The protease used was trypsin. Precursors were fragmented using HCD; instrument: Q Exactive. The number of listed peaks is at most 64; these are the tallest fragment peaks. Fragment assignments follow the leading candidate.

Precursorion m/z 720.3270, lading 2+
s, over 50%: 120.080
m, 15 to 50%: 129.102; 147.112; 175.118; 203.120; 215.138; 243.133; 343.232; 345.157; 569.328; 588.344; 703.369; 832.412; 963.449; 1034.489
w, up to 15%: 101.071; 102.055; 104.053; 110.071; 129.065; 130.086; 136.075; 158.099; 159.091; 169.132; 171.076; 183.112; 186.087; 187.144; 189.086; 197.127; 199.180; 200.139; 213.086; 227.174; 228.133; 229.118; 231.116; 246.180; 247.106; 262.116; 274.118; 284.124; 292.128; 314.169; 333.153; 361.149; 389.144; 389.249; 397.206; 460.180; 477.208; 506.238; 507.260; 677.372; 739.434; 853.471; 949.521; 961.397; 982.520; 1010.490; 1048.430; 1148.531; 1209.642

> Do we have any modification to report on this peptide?
No, there is none to report.

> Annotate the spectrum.
175.118 is y1 +R; 389.249 is y3 +TL; 588.344 is y5 +AQ; 703.369 is y6 +D; 832.412 is y7 +E; 963.449 is y8 +M; 1034.489 is y9 +A; 1148.531 is y10 +N; 292.128 is b3 +SGF; 477.208 is b5 +NA; 274.118 is b3-H2O; 389.144 is b4-NH3; 460.180 is b5-NH3; 333.153 is FNA internal; 101.071 is imm Q; 102.055 is imm E; 104.053 is imm M; 120.080 is imm F

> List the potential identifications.
SGFNAMEDAQTLR
Est. probability: 0.99

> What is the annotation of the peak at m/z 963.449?
Peak at m/z 963.449, assigned y8: the last 8 residues (MEDAQTLR), charge 1+.

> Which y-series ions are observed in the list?
y1, y3, y5, y6, y7, y8, y9 and y10.